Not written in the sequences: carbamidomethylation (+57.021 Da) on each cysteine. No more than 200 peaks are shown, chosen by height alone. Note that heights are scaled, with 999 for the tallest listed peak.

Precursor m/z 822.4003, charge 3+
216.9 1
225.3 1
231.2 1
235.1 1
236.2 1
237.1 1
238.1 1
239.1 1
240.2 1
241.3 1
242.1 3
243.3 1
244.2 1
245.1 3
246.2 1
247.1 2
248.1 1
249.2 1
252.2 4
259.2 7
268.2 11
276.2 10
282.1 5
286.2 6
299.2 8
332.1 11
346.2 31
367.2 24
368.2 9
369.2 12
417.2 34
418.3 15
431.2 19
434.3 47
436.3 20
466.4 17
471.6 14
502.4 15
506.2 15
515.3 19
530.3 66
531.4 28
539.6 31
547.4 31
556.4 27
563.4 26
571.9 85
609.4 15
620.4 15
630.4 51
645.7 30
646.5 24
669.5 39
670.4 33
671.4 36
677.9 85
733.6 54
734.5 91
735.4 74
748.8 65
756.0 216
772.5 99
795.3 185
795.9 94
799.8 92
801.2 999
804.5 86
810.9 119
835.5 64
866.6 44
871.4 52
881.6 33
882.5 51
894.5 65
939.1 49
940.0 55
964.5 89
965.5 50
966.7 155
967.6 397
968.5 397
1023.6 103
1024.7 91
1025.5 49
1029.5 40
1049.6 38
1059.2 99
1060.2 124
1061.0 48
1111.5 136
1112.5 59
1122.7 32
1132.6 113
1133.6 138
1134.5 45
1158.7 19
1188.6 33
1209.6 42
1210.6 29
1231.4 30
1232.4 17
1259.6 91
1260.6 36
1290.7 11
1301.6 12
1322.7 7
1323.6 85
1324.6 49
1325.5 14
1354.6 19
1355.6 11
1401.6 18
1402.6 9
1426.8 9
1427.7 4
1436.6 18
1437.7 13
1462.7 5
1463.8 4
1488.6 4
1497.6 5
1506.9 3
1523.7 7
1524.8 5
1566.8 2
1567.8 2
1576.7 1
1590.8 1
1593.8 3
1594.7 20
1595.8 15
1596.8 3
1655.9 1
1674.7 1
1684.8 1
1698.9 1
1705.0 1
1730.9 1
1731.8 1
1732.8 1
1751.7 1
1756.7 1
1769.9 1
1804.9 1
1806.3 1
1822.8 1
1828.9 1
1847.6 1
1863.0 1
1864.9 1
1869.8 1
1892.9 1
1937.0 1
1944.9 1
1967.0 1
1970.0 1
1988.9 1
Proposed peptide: LR[Label:13C(6)]FPAEDEFPDLSAHNNHM[Oxidation]AK[Label:2H(4)]
Confidence in the match: 0.90
Modified residues: a heavy SILAC label on R2, oxidation on M19 and a SILAC label on K21
Mass error: -1.9 ppm
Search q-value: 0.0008
Organism: Homo sapiens
Precursor neutral mass: 2464.179 Da
Order not fixed by the main ion series: L1-D7, P10-D11, S13-A14, N16-M19
Fragment assignments: 1111.5 b9+, 772.5 b20+++, 734.5 y6+, 964.5 b8+, 1323.6 b11+, 571.9 y10++, 677.9 y12++, 835.5 b7+, 1112.5 b9+ isotope, 871.4 y7+, 965.5 b8+ isotope, 1324.6 b11+ isotope, 866.6 b15++, 1029.5 y9+, 1122.7 b19++, 556.4 b9++, 436.3 y7++

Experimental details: The sample under study is from Homo sapiens. Recorded for this sample: strain: 293T; material: cell lysate; extract: streptavidin affinity purification. Protease used: trypsin. Source instrument: LTQ Orbitrap Velos. Fragments were measured at unit resolution, so match them within 0.5 m/z.